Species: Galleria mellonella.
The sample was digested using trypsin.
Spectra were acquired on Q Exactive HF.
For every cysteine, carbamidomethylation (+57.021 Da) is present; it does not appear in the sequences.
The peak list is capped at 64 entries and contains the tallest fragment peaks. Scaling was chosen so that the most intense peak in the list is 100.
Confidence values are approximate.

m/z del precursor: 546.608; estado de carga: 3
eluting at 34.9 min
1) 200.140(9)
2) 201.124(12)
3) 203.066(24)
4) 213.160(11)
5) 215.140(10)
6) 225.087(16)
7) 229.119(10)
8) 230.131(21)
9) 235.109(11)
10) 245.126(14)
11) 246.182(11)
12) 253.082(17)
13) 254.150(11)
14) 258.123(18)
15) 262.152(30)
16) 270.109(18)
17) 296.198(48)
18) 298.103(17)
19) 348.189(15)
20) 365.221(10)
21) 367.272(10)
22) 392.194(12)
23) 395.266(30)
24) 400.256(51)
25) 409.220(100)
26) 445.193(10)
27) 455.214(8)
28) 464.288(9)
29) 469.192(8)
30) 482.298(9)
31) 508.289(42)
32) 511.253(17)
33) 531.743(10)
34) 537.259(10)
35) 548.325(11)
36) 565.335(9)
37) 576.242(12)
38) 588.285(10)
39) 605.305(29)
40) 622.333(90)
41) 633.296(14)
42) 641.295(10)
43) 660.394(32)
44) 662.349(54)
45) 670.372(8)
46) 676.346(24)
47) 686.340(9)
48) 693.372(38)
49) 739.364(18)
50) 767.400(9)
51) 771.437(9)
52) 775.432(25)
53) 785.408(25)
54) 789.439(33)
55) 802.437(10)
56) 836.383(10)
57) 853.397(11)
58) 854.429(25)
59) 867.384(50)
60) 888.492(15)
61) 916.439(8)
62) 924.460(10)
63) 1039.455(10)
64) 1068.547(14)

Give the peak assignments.
262.152 (y2), 409.220 (y3), 508.289 (y4), 622.333 (y5), 693.372 (y6), 853.397 (y7), 296.198 (b3), 395.266 (b4), 482.298 (b5), 670.372 (b7), 785.408 (b8), 245.126 (y2-NH3), 392.194 (y3-NH3), 605.305 (y5-NH3), 676.346 (y6-NH3), 836.383 (y7-NH3), 464.288 (b5-H2O), 565.335 (b6-H2O), 767.400 (b8-H2O), 367.272 (a4), 203.066 (int(SD)), 235.109 (int(FS))

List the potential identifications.
VPVVSTSDCANVFSR - 0.99